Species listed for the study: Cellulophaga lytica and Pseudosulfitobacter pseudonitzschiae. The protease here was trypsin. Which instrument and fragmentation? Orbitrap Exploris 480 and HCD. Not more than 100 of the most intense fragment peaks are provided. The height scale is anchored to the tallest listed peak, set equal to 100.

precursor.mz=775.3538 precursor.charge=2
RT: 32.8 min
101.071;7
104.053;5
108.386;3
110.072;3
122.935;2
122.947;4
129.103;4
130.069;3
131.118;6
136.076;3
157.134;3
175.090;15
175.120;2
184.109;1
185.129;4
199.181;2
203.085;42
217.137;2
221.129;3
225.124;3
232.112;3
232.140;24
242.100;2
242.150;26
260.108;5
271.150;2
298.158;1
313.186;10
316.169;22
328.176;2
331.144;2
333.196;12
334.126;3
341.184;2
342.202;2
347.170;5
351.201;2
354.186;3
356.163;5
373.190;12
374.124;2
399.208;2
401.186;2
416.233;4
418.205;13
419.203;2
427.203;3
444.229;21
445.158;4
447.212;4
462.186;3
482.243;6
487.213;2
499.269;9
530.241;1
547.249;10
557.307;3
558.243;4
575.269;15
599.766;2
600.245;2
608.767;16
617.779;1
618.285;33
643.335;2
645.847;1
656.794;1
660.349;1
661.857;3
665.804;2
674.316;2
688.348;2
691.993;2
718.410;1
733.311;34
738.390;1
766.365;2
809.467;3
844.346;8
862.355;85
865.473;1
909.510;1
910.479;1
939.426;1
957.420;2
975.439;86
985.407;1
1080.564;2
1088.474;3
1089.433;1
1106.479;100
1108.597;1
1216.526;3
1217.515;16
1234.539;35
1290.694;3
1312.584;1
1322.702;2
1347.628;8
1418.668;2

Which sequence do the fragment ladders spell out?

For the precursor at m/z 775.3538 in charge state 2+, the neutral mass is 1548.693 Da.

y ions, from the C-terminus, starting at water plus a proton (19.018):
y1 175.120: +156.102 = R
y2 232.140: +57.020 = G
y3 347.170: +115.030 = D
y4 418.205: +71.035 = A
y5 547.249: +129.044 = E
y6 618.285: +71.036 = A
y7 733.311: +115.026 = D
y8 862.355: +129.044 = E
y9 975.439: +113.084 = L/I
y10 1106.479: +131.040 = M
y11 1234.539: +128.060 = Q
y12 1347.628: +113.089 = L/I
y13 1418.668: +71.040 = A
End of the y ladder to MH+: 131.03 = M

Series: b; read from: N-terminus; start: a proton (1.007):
b2 203.085: +202.078 = a gap that may be A + M, or C + V, or D + S, or T + T (this step gives no order)
b3 316.169: +113.084 = L/I
b4 444.229: +128.060 = Q
b5 575.269: +131.040 = M
b6 688.348: +113.079 = L/I

The matched peptide reads MALQMIEDAEADGR and has a calculated mass of 1548.691 Da. The mass differences alone cannot distinguish L from I.

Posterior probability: 99%
Assigned peaks: 1106.479 y10; 975.439 y9; 862.355 y8; 203.085 b2; 1234.539 y11; 733.311 y7; 618.285 y6; 242.150 int LQ; 232.140 y2; 316.169 b3; 444.229 b4; 1217.515 y11-17; 608.767 y11-18^2; 575.269 b5; 175.090 a2; 418.205 y4; 373.190 int LQM; 313.186 int ALQ; 547.249 y5; 1347.628 y12; 844.346 y8-18; 101.071 imm(Q); 104.053 imm(M); 347.170 y3; 260.108 int QM; 185.129 int AL; 445.158 int EDAE; 416.233 a4; 558.243 b5-17; 1216.526 y11-18; 157.134 int AL-28; 232.112 int QM-28; 1088.474 y10-18; 427.203 b4-17; 688.348 b6; 175.120 y1; 1418.668 y13; 674.316 y12^2; 665.804 y12-17^2; 957.420 y9-18; 617.779 y11^2; 298.158 b3-18